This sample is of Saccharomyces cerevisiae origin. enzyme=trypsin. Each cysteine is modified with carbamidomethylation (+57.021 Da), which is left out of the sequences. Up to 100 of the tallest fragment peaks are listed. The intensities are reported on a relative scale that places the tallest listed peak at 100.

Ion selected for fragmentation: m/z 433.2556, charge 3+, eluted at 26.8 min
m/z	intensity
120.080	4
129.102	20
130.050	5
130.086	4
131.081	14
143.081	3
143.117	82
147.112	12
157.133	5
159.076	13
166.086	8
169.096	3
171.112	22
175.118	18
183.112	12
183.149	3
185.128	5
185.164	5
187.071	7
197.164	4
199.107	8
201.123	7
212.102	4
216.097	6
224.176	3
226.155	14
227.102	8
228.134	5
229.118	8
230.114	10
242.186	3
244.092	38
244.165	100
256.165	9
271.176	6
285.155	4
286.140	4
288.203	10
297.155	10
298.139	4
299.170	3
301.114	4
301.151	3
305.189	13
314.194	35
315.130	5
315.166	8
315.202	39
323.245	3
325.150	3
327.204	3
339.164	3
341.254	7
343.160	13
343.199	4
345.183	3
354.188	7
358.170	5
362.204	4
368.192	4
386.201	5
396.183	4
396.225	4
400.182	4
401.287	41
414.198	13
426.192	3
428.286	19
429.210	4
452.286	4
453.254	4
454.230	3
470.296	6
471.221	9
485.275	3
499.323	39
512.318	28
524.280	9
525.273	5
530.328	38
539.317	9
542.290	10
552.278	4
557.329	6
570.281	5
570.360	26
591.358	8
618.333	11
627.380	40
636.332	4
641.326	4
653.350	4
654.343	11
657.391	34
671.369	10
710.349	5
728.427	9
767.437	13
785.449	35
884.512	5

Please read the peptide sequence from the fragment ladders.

A neutral mass of 1296.745 Da follows from the precursor at m/z 433.2556 with charge 3+.

y series, C-terminal residue first, counted from water plus a proton (19.018):
y1 175.118: +156.100 = R
y2 288.203: +113.085 = L/I
y3 401.287: +113.084 = L/I
y4 530.328: +129.041 = E
y5 627.380: +97.052 = P
Beyond the last y ion, up to the whole peptide (MH+): 670.37 = a stretch of undetermined residues

b series, read from the N-terminus, beginning at a proton (1.007):
b2 242.186: +241.179 = a gap that could be K + L/I
b3 341.254: +99.068 = V
b4 470.296: +129.042 = E
b5 557.329: +87.033 = S
b6 671.369: +114.040 = N

The steps fix (241.179 Da)VESNPELLR, where a mass stands for residues that they leave open. L stands for leucine or isoleucine, which have the same mass.

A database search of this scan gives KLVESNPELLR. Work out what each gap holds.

241.179 Da is KL, whose residues add up to 241.179.
Whole peptide: calculated 1296.740 Da, measured 1296.745.

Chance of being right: 99%
Identified fragments: {"175.118": "y1 +R", "288.203": "y2 +L", "401.287": "y3 +L", "530.328": "y4 +E", "627.380": "y5 +P", "314.194": "y5++", "242.186": "b2 +KL", "341.254": "b3 +V", "470.296": "b4 +E", "557.329": "b5 +S", "671.369": "b6 +N", "271.176": "y2-NH3", "512.318": "y4-H2O", "305.189": "y5-H2O++", "224.176": "b2-H2O", "323.245": "b3-H2O", "452.286": "b4-H2O", "539.317": "b5-H2O", "654.343": "b6-NH3", "454.230": "int NPEL"}